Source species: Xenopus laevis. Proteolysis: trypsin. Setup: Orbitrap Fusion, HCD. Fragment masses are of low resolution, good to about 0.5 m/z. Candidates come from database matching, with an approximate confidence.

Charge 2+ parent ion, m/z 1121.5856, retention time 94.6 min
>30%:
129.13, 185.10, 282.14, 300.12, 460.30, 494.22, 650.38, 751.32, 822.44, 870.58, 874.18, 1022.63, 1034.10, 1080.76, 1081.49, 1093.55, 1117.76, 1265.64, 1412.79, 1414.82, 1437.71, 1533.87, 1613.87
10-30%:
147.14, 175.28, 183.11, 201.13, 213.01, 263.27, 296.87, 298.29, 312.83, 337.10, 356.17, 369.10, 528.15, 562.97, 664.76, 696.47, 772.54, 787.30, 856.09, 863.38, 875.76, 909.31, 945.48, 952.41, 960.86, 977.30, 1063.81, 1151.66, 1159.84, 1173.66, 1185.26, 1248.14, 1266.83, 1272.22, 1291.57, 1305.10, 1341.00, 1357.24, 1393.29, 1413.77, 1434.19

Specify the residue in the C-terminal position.
That is lysine (K).

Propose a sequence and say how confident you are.
VLSLSESNFDQTVATGVSFIK
How sure: 0.99

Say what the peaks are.
147.14 y1
494.22 y4
650.38 y6
751.32 y7
822.44 y8
1022.63 y10
1265.64 y12
1412.79 y13
1613.87 y15
213.01 b2
300.12 b3
977.30 b9
129.13 y1-18
282.14 b3-18
185.10 a2
1266.83 y12 isotope
1413.77 y13 isotope